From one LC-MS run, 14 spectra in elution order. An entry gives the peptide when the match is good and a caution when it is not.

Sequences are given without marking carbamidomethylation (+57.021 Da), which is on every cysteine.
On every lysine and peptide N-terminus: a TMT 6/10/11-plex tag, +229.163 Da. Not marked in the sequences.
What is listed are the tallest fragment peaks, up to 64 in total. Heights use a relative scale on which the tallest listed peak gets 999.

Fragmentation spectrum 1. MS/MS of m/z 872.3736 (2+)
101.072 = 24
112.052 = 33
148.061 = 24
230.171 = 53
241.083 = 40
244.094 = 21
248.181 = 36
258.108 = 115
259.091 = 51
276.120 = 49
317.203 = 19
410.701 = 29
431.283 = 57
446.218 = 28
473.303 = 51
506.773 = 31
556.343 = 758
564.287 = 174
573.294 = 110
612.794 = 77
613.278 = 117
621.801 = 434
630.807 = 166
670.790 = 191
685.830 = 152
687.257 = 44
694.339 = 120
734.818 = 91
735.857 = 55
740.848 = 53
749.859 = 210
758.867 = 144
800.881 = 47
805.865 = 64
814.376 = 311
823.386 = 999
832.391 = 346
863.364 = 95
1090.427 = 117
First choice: SRT(+79.97)PSASNDDQQE - 0.90 / SRTPSAS(+79.97)NDDQQE - 0.05
Identified fragments for the leading candidate: y(1) 148.061, y(2) 276.120, y(10) 1090.427, b(1) 317.203, b(2) 473.303, b(9)++ 613.278, b(10)++ 670.790, b(11)++ 734.818, y(2)-H2O 258.108, y(2)-NH3 259.091, b(3)-H3PO4 556.343, b(6)-H2O++ 446.218, b(8)-H3PO4++ 506.773, b(9)-H3PO4++ 564.287, b(10)-H3PO4++ 621.801, b(11)-H3PO4++ 685.830, b(12)-H3PO4++ 749.859, p-H3PO4++ 823.386, p-H2O++ 863.364, internal-DQ 244.094, imm. Q 101.072, intact tag 230.171

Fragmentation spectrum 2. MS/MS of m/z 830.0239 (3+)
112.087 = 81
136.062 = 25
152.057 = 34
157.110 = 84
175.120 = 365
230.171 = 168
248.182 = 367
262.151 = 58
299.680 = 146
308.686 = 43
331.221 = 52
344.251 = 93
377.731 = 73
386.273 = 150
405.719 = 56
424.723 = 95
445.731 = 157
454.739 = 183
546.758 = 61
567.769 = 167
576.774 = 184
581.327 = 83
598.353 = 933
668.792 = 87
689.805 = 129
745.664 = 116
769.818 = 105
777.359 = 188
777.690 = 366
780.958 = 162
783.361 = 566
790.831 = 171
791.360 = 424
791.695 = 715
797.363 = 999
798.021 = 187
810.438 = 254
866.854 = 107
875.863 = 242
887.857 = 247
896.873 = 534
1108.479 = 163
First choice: RPDPDS(+79.97)DEDEDYERERR - 0.99
Identified fragments: y(1) 175.120, y(2) 331.221, y(4)++ 308.686, y(6)++ 454.739, y(8)++ 576.774, b(1) 386.273, b(3) 598.353, b(3)++ 299.680, b(5) 810.438, b(5)++ 405.719, y(1)-H2O 157.110, y(6)-H2O++ 445.731, y(8)-H2O++ 567.769, y(10)-H2O++ 689.805, y(12)-H3PO4++ 790.831, y(14)-H3PO4++ 896.873, b(3)-NH3 581.327, p-H3PO4+++ 797.363, imm. R-NH3 112.087, intact tag 230.171

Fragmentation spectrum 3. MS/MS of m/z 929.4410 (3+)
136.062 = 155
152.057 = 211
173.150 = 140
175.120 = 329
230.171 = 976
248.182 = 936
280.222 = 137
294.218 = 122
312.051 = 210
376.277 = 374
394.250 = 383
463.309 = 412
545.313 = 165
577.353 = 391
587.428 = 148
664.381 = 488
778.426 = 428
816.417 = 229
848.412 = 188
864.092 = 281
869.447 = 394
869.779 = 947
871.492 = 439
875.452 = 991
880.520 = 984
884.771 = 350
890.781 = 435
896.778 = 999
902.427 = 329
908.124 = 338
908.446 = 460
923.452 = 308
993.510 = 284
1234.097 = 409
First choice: KMS(+79.97)GGSTM(+15.99)SSGGGNTNNSNSK - 0.85
Identified fragments: y(1) 376.277, y(2) 463.309, y(3) 577.353, y(4) 664.381, y(5) 778.426, y(7) 993.510, b(1) 587.428, b(1)++ 294.218, y(6)-NH3 875.452, b(3)-H3PO4++ 394.250, b(7)-H3PO4++ 545.313, b(14)-H3PO4++ 848.412, p-H3PO4+++ 896.778, intact tag 230.171

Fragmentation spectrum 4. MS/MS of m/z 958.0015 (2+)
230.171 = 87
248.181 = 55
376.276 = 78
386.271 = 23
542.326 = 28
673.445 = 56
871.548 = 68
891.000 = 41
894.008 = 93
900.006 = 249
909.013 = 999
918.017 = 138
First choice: RSS(+79.97)TSSEPTPTVK - 0.25 / RS(+79.97)STSSEPTPTVK - 0.25 / RSSTSS(+79.97)EPTPTVK - 0.15 / RSSTS(+79.97)SEPTPTVK - 0.15
Identified fragments for the leading candidate: y(1) 376.276, y(4) 673.445, y(6) 871.548, b(1) 386.271, b(3)-H3PO4 542.326, p-H3PO4++ 909.013, intact tag 230.171

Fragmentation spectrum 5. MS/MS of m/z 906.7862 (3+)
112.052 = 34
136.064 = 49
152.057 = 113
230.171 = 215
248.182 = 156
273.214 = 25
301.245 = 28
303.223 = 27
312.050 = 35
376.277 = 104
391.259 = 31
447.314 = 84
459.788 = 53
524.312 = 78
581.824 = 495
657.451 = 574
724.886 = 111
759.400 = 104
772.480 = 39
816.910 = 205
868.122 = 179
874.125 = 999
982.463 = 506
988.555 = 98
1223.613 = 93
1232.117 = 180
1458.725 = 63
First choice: GHKHEDGTQS(+79.97)DSEDPLAK - 0.90 / GHKHEDGT(+79.97)QSDSEDPLAK - 0.05
Identified fragments for the leading candidate: y(1) 376.277, y(2) 447.314, y(4) 657.451, y(5) 772.480, y(7) 988.555, b(3)++ 391.259, b(4)++ 459.788, b(5)++ 524.312, b(6)++ 581.824, b(9)++ 724.886, y(12)-H3PO4 1458.725, b(10)-H3PO4++ 759.400, b(11)-H3PO4++ 816.910, b(14)-H3PO4++ 982.463, p-H3PO4+++ 874.125, intact tag 230.171

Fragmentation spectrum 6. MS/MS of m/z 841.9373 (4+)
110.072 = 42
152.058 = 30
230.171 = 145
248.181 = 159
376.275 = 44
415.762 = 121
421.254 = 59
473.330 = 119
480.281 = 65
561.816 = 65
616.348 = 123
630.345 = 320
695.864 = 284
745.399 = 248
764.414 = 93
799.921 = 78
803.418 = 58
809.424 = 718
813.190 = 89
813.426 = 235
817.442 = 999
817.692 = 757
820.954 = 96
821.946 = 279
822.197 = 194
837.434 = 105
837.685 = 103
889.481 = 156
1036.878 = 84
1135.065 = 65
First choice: KQDEYHMVHLVCTSRT(+79.97)PPSSPK - 0.45 / KQDEYHMVHLVCTS(+79.97)RTPPSSPK - 0.20 / KQDEYHMVHLVCTSRTPPSS(+79.97)PK - 0.15 / KQDEYHMVHLVCT(+79.97)SRTPPSSPK - 0.10
Identified fragments for the leading candidate: y(1) 376.275, y(2) 473.330, y(6)++ 421.254, b(3)++ 415.762, b(4)++ 480.281, b(5)++ 561.816, b(6)++ 630.345, b(7)++ 695.864, b(8)++ 745.399, y(12)-H3PO4++ 764.414, y(13)-H3PO4++ 820.954, y(14)-H3PO4++ 889.481, p-H3PO4++++ 817.442, p-H2O++++ 837.434, p-NH3++++ 837.685, imm. H 110.072, intact tag 230.171, p-H3PO4++++ isotope 817.692

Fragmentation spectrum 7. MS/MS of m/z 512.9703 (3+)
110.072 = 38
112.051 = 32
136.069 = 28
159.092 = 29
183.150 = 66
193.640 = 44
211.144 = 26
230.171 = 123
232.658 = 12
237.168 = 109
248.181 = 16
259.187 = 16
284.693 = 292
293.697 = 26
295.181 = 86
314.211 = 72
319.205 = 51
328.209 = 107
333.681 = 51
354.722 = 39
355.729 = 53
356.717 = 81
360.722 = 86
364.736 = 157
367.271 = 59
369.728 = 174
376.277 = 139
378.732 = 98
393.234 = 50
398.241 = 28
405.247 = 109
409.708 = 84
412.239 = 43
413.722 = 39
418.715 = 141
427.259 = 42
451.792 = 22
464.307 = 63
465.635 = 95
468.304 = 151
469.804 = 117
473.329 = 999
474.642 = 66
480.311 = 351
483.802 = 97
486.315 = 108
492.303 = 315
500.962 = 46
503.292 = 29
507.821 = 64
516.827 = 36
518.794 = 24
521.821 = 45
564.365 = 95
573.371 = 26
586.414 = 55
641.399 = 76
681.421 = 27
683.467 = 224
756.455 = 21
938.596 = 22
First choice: RLS(+79.97)STPLPK - 0.95 / RLSS(+79.97)TPLPK - 0.05
Identified fragments for the leading candidate: y(1) 376.277, y(2) 473.329, y(2)++ 237.168, y(3) 586.414, y(4) 683.467, b(1)++ 193.640, b(3)++ 333.681, b(3)-H3PO4++ 284.693, b(4)-H3PO4++ 328.209, b(5)-H3PO4 756.455, b(5)-H3PO4++ 378.732, b(5)-H2O++ 418.715, b(6)-H3PO4++ 427.259, b(7)-H3PO4++ 483.802, p-H3PO4+++ 480.311, internal-PL-CO 183.150, internal-PL 211.144, intact tag 230.171

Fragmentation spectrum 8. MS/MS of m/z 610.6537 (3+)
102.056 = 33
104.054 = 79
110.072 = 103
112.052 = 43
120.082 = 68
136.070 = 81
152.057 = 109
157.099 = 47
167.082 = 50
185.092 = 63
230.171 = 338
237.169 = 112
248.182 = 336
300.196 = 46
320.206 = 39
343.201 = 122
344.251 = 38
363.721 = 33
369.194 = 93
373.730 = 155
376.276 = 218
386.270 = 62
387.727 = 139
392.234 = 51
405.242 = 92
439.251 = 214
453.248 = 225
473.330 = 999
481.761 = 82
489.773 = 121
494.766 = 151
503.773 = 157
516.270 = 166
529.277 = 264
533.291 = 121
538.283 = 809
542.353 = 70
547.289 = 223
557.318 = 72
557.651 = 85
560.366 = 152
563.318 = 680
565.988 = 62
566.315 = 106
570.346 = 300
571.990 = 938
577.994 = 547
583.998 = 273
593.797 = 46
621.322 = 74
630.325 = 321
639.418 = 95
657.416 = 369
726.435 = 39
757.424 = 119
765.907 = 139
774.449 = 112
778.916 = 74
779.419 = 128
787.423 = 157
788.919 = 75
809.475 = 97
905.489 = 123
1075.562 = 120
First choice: RGPSFMTS(+79.97)PSPK - 0.95
Identified fragments: y(1) 376.276, y(2) 473.330, y(2)++ 237.169, y(3) 560.366, y(4) 657.416, b(1) 386.270, b(5) 774.449, b(5)++ 387.727, b(6) 905.489, b(6)++ 453.248, b(7)++ 503.773, y(3)-H2O 542.353, y(4)-H2O++ 320.206, y(5)-H3PO4 726.435, y(5)-H3PO4++ 363.721, b(5)-NH3 757.424, b(7)-H2O++ 494.766, b(8)-H3PO4 1075.562, b(8)-H3PO4++ 538.283, b(10)-H3PO4++ 630.325, p-H3PO4+++ 577.994, internal-PS-CO 157.099, internal-PS-H2O 167.082, internal-PS 185.092, imm. M 104.054, imm. F 120.082, intact tag 230.171

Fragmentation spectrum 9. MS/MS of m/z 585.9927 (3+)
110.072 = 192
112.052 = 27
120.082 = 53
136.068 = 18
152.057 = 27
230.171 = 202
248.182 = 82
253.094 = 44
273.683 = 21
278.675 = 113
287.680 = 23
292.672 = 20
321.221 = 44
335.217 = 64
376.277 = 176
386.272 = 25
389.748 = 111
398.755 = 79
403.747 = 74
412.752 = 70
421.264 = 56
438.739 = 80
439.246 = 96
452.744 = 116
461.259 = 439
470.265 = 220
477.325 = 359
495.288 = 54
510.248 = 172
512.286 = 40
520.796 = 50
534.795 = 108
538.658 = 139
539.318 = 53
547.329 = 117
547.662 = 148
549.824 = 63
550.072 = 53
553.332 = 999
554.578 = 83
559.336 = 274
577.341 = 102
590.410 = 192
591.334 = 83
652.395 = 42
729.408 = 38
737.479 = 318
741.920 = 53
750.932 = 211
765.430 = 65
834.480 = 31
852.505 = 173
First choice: RTS(+79.97)IHDFLTK - 0.55 / RT(+79.97)SIHDFLTK - 0.40
Identified fragments for the leading candidate: y(1) 376.277, y(2) 477.325, y(3) 590.410, y(4) 737.479, y(5) 852.505, y(6)++ 495.288, b(1) 386.272, b(6)++ 510.248, b(3)-H3PO4++ 278.675, b(4)-H3PO4++ 335.217, b(5)-H3PO4++ 403.747, b(6)-H3PO4++ 461.259, b(7)-H3PO4++ 534.795, b(8)-H3PO4++ 591.334, p-H3PO4+++ 553.332, internal-HD 253.094, imm. H 110.072, imm. F 120.082, intact tag 230.171

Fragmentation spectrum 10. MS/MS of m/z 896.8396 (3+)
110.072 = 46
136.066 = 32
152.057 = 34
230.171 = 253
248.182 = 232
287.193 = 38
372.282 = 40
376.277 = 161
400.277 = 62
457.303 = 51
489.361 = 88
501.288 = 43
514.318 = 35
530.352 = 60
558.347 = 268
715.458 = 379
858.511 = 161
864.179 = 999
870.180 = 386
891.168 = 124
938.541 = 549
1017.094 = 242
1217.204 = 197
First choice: GIGTPPNTTPIKNGS(+79.97)PEIK - 0.80 / GIGTPPNTT(+79.97)PIKNGSPEIK - 0.10
Identified fragments for the leading candidate: y(1) 376.277, y(2) 489.361, y(4) 715.458, b(1) 287.193, b(2) 400.277, b(3) 457.303, b(4) 558.347, y(15)-H3PO4++ 1017.094, b(15)-H3PO4++ 938.541, a(2) 372.282, a(4) 530.352, p-H3PO4+++ 864.179, p-NH3+++ 891.168, intact tag 230.171

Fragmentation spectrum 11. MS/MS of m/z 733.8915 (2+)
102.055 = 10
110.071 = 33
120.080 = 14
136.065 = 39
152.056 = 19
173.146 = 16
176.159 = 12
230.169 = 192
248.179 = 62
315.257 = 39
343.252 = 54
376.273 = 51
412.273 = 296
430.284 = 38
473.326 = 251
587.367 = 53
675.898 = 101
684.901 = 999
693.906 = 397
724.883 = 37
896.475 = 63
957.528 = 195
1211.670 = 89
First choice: LS(+79.97)PSWNPK - 0.95
Identified fragments: y(1) 376.273, y(2) 473.326, y(3) 587.367, y(6) 957.528, b(1) 343.252, b(2)-H3PO4 412.273, b(6)-H3PO4 896.475, a(1) 315.257, p-H3PO4++ 684.901, p-H2O++ 724.883, intact tag 230.169

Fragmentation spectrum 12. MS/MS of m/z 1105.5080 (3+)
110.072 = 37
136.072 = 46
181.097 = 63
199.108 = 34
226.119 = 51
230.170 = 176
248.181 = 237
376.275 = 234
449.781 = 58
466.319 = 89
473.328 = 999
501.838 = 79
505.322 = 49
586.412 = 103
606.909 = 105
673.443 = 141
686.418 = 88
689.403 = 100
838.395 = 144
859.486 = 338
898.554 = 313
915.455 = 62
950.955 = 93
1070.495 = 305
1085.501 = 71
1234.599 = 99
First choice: TASISSS(+79.97)PSEGTPTVGSYGCT(+79.97)PQSLPK - 0.25 / TASISS(+79.97)SPSEGTPTVGSYGCT(+79.97)PQSLPK - 0.10 / TASISSS(+79.97)PSEGTPTVGS(+79.97)YGCTPQSLPK - 0.10
Identified fragments for the leading candidate: y(1) 376.275, y(2) 473.328, y(3) 586.412, y(4) 673.443, y(6) 898.554, y(6)++ 449.781, y(15)++ 950.955, b(5) 689.403, y(18)-H2O++ 1085.501, internal-TP-H2O 181.097, internal-TP 199.108, internal-PQ 226.119, intact tag 230.170

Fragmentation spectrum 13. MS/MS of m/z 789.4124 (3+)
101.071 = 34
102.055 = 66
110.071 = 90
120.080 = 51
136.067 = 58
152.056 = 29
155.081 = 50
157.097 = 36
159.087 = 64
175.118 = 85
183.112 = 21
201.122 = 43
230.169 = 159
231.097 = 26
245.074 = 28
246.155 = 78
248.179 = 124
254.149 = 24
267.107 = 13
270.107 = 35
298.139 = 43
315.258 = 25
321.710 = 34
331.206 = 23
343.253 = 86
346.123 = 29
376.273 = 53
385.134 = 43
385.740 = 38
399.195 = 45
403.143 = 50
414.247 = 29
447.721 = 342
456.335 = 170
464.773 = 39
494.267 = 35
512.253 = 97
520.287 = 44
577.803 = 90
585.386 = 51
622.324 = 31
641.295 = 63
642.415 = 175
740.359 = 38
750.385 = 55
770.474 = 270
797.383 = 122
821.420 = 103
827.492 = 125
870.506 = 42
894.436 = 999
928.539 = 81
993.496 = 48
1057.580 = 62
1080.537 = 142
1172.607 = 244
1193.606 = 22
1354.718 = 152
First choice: ILWQGTEDLSVPGVEHEAR selected as M+1 - 0.90
Identified fragments: y(1) 175.118, y(2) 246.155, y(4) 512.253, y(5) 641.295, y(6) 740.359, y(7) 797.383, y(7)++ 399.195, y(8) 894.436, y(8)++ 447.721, y(9) 993.496, y(10) 1080.537, b(1) 343.253, b(2) 456.335, b(3) 642.415, b(4) 770.474, b(5) 827.492, b(6) 928.539, b(7) 1057.580, b(8) 1172.607, b(10)-H2O 1354.718, a(1) 315.258, internal-PG 155.081, internal-GV 157.097, internal-LS-H2O 183.112, internal-LS 201.122, internal-TE 231.097, internal-ED 245.074, internal-VPG 254.149, internal-EH 267.107, internal-TED 346.123, internal-GTED 403.143, imm. Q 101.071, imm. E 102.055, imm. H 110.071, intact tag 230.169

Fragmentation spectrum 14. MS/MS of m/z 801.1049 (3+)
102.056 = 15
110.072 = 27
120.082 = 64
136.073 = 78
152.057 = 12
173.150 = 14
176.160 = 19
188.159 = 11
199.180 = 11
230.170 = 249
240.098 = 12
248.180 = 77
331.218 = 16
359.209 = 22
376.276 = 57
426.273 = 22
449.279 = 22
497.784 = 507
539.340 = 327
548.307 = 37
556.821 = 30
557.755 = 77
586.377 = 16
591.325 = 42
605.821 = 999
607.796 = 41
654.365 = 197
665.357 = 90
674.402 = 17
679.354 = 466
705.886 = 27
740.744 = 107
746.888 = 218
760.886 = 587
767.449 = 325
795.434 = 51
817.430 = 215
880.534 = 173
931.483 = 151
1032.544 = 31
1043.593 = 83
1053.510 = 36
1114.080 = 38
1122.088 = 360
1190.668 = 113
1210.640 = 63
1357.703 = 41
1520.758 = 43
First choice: TLKY(+79.97)FDHHGAGIFK - 0.45 / T(+79.97)LKYFDHHGAGIFK - 0.25
Identified fragments for the leading candidate: y(1) 376.276, y(8)++ 548.307, y(9) 1210.640, y(9)++ 605.821, y(10) 1357.703, y(10)++ 679.354, b(1) 331.218, p-NH3+++ 795.434, imm. H 110.072, imm. F 120.082, imm. Y 136.073

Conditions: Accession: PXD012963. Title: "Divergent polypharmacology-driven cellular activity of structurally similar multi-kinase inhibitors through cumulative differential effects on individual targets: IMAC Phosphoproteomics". The specimen is from Homo sapiens. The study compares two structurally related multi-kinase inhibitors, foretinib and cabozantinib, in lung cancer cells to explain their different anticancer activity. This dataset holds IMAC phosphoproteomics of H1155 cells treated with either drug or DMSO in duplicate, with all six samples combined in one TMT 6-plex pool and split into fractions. Recorded for this sample: strain: NCI-H1155; material: cells; health: lung cancer cell line; dose: 1 µM; time: 3 h; extract: IMAC phosphopeptide enrichment; tmt channels: DMSO vehicle, foretinib, cabozantinib (duplicates each). Protease for the digest: trypsin. Run on Q Exactive.